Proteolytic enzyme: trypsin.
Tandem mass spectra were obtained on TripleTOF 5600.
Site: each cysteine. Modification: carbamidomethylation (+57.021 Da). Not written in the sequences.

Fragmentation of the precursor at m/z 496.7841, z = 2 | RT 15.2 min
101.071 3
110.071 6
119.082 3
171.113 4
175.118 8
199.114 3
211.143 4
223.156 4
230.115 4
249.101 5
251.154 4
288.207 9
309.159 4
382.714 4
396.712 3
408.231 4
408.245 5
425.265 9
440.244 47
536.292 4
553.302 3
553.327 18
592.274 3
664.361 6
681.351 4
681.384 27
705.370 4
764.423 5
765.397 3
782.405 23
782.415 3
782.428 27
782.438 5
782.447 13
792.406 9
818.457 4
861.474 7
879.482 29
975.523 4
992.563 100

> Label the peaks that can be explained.
175.12 -> y1; 879.48 -> y7; 440.24 -> b4; 553.33 -> b5; 681.38 -> b6; 818.46 -> b7; 536.29 -> y4-NH3; 861.47 -> y7-H2O; 664.36 -> b6-NH3; 101.07 -> imm(Q); 110.07 -> imm(H)

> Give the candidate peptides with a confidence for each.
IQTPIQHR
How sure: 85%

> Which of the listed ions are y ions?
y1 and y7.

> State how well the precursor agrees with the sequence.
The deviation from the calculated m/z of 496.7854 is -2.7 ppm.

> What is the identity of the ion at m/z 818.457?
The peak at m/z 818.457 is assigned to b7, which represents the first 7 residues (IQTPIQH), charge 1+.